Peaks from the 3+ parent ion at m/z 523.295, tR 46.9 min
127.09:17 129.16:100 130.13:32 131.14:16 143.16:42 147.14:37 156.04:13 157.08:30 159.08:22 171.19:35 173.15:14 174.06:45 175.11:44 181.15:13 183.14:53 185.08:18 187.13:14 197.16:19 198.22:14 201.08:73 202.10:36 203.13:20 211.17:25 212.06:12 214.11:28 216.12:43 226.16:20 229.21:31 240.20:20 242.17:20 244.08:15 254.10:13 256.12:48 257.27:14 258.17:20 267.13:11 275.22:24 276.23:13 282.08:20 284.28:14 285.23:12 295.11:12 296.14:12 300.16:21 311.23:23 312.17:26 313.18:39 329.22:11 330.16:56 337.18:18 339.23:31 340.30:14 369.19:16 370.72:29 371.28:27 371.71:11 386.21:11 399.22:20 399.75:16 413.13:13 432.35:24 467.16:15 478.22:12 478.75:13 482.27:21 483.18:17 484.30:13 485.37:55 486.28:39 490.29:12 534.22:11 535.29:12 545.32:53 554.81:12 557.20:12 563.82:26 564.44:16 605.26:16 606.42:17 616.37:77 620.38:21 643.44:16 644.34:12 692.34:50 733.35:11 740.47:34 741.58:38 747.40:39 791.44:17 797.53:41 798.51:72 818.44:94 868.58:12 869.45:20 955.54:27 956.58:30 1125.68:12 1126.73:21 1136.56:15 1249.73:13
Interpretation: NSQIGLSAGPGTPIKK, 99%
PTMs: none; Calculated monoisotopic mass: 1566.8730 Da; Explained intensity: 24%; Cleavages seen: 10 of 15; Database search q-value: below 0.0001; Protein's organism: Prymnesium parvum; Order not shown by the fragments: N1-Q3, G5-L6, G11-T12, P13-I14
Labelled peaks:
147.14,y1
275.22,y2
485.37,y4
643.44,y6
740.47,y7
797.53,y8
399.22,y8(2+)
868.58,y9
955.54,y10
478.22,y10(2+)
1125.68,y12
563.82,y12(2+)
330.16,b3
386.21,b8(2+)
129.16,y1-H2O
258.17,y2-NH3
185.08,b2-NH3
312.17,b3-H2O
482.27,b5-H2O
174.06,a2

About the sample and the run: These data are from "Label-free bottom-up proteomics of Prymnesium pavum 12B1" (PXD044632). The sample originates from Prymnesium parvum. Recorded for this sample: strain: 12B1; material: lyophilized cell pellet; extract: tryptic peptides (urea/SDS lysate). The peptides come from proteins digested with trypsin. The instrument in this experiment was Orbitrap Fusion; ions were fragmented by HCD. Fragment tolerance: 0.5 m/z.